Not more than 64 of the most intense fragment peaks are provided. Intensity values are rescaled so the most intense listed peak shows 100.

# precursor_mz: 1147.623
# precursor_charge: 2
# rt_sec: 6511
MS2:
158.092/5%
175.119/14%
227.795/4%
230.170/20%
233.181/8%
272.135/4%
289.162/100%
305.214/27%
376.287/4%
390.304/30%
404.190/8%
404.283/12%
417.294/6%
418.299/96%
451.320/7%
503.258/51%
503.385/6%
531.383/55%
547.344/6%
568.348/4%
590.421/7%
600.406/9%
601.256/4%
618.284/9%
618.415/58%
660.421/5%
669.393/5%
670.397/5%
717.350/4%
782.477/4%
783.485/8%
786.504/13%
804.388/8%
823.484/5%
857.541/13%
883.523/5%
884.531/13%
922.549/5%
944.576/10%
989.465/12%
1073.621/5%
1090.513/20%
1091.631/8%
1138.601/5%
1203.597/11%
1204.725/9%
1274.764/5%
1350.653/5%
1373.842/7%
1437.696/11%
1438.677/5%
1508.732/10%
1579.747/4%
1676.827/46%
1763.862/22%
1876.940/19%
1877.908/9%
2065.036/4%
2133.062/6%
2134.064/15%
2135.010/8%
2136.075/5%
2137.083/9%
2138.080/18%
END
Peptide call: [+304.2071]-LLSPAASFITGQSVDVDGGR - 0.99
Mods: a TMTpro tag on the N-terminus; Formula: C94[13C]7H165N25[15N]2O33; Matched intensity: 74%; From protein: Peroxisomal trans-2-enoyl-CoA reductase (PECR, Q9BY49); Measured neutral mass: 2293.231 Da
Interpreted peaks:
y1	175.119
y3	289.162
y4	404.190
y5	503.258
y6	618.284
y7	717.350
y8	804.388
y10	989.465
y11	1090.513
y12	1203.597
y13	1350.653
y14	1437.696
y15	1508.732
y17	1676.827
y18	1763.862
y19	1876.940
b1	418.299
b2	531.383
b3	618.415
b5	786.504
b6	857.541
b7	944.576
b9	1204.725
y1-17	158.092
y3-17	272.135
y6-17	601.256
b3-18	600.406
a1	390.304
a2	503.385
a3	590.421
cleaved tag	305.214

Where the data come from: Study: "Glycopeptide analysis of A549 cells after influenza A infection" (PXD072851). The sample: organism: Homo sapiens; influenza A virus; strain: A549; material: cells; fraction: F13. Protease for the digest: trypsin. Fragmentation was carried out by HCD.